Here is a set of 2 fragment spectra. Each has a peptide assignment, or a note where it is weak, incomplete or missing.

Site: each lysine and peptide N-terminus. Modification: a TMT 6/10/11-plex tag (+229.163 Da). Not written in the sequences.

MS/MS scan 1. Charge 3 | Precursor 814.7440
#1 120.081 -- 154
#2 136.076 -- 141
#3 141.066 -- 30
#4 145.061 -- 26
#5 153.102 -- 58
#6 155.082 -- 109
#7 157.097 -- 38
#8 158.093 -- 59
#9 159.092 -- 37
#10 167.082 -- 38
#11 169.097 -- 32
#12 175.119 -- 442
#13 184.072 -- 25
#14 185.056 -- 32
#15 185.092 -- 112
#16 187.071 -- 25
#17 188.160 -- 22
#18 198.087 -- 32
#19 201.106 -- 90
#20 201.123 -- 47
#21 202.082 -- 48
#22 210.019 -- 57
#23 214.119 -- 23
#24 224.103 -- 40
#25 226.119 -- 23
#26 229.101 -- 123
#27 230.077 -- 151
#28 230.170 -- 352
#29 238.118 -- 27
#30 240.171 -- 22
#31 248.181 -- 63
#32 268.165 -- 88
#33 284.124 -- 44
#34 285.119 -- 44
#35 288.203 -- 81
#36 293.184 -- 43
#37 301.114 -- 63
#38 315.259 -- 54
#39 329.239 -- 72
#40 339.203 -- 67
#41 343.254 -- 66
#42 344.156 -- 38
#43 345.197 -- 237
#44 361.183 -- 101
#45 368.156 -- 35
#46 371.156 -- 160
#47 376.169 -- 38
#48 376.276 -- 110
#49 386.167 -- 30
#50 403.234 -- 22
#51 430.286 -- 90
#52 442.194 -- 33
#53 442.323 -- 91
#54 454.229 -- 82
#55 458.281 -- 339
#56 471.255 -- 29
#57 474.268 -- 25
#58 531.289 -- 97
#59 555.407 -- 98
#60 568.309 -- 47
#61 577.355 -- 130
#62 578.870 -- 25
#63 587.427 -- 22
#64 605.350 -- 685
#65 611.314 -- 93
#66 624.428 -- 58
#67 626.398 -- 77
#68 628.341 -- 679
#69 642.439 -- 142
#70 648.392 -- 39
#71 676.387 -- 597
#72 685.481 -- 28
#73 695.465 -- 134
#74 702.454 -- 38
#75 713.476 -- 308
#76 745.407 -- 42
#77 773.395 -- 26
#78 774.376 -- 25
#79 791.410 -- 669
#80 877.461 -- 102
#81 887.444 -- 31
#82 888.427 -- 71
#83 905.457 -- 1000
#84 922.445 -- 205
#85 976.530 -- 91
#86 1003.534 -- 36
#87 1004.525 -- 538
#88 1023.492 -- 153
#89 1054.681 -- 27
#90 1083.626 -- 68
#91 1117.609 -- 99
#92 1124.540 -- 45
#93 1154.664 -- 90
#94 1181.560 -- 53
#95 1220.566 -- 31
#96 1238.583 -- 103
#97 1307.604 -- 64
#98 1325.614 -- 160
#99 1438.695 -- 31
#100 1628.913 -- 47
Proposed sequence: DLFANN[Deamidated]VLSGGTTMYPGIADR
Confidence in the match: fair, 65%
Other candidates: DLFAN[Deamidated]NVLSGGTTMYPGIADR, speculative, 35%
These differ only in where the modification sits.
Fragment annotation for the first candidate:
b6: 905.457
b3: 605.350
y6: 628.341
y7: 791.410
b4: 676.387
b7: 1004.525
y1: 175.119
tag ion: 230.170
b2: 458.281
b1: 345.197
y8: 922.445
y13: 1325.614
imm F: 120.081
y9: 1023.492
internal-NN[Deamidated]: 230.077
imm Y: 136.076
a3: 577.355
internal-PG: 155.082
y12: 1238.583
a6: 877.461
y3: 361.183
b8: 1117.609
y5: 531.289
y6-NH3: 611.314
a7: 976.530
a2: 430.286
internal-PGI: 268.165
internal-PGIAD: 454.229
b6-NH3: 888.427
internal-PGIA: 339.203
y13-H2O: 1307.604
internal-ANN[Deamidated]: 301.114
y1-NH3: 158.093
y11: 1181.560
internal-SGG: 202.082
internal-LS: 201.123
y10: 1124.540
a4: 648.392
y3-NH3: 344.156
y14: 1438.695
b6-H2O: 887.444
y12-H2O: 1220.566
internal-SG: 145.061
y7-NH3: 774.376
internal-SGG-H2O: 184.072
internal-AD: 187.071
y4: 474.268

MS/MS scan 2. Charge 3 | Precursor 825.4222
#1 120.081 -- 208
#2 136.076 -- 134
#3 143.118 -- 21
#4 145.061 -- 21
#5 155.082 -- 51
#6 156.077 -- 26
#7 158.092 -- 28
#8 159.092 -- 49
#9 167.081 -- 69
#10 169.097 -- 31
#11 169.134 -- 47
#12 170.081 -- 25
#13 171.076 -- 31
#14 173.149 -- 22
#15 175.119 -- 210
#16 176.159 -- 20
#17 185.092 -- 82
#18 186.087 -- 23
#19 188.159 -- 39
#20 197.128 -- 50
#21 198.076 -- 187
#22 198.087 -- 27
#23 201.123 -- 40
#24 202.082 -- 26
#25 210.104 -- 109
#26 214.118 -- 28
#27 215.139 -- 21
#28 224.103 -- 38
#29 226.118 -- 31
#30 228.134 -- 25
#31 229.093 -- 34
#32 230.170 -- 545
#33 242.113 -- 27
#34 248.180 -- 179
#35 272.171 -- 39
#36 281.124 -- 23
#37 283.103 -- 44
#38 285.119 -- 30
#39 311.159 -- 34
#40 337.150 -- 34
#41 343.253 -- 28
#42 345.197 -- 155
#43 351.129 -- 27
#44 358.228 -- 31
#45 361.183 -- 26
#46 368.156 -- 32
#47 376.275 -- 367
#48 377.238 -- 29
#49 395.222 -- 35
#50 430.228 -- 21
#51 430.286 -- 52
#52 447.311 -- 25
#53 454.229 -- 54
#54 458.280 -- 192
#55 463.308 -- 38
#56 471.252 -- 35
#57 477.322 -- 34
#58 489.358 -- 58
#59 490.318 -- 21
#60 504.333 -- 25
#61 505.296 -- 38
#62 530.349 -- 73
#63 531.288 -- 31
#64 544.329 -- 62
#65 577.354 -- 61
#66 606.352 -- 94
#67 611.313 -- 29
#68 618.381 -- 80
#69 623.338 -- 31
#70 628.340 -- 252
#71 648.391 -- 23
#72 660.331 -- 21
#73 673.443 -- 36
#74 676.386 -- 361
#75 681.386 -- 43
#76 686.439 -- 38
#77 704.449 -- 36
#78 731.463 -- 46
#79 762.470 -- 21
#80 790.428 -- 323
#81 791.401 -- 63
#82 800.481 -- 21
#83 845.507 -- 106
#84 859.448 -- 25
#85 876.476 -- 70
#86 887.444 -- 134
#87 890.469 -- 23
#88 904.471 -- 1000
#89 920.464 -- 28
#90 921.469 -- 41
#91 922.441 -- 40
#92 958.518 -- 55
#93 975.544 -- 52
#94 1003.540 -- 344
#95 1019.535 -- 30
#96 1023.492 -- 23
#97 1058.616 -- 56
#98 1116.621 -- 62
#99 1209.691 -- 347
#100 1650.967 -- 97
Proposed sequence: DLFANIVM[Oxidation]SGGTTMYPGIADR
Confidence in the match: firm, 98%
Fragment annotation:
tag ion: 230.170
b4: 676.386
b5: 790.428
y6: 628.340
y1: 175.119
imm F: 120.081
b2: 458.280
b1: 345.197
imm Y: 136.076
y7: 791.401
a3: 577.354
internal-PGIAD: 454.229
a2: 430.286
y8: 922.441
y5: 531.288
y6-NH3: 611.313
y1-NH3: 158.092
y3: 361.183
internal-SGG: 202.082
y9: 1023.492
a4: 648.391

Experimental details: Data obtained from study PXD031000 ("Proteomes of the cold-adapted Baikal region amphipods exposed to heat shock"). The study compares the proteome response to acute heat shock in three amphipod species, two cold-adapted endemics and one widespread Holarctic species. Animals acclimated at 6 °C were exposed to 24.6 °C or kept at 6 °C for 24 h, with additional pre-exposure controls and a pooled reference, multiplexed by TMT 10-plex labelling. Whole animals (pooled for small species); reduction with TCEP, alkylation with IAA, trypsin digestion and TMT 10-plex labelling on SP3 beads; nano-UPLC C18 150-min gradient, chip-based ESI, Q Exactive HCD. Recorded for this sample: organism: Eulimnogammarus verrucosus; material: whole body; mixed conditions: heat shock (24.6 °C, 24 h), control 6 °C before and after exposition, pooled reference. The proteins underwent trypsin digestion. The instrument was Q Exactive. Fragments with a clear isotope pattern were recalculated as singly charged ions.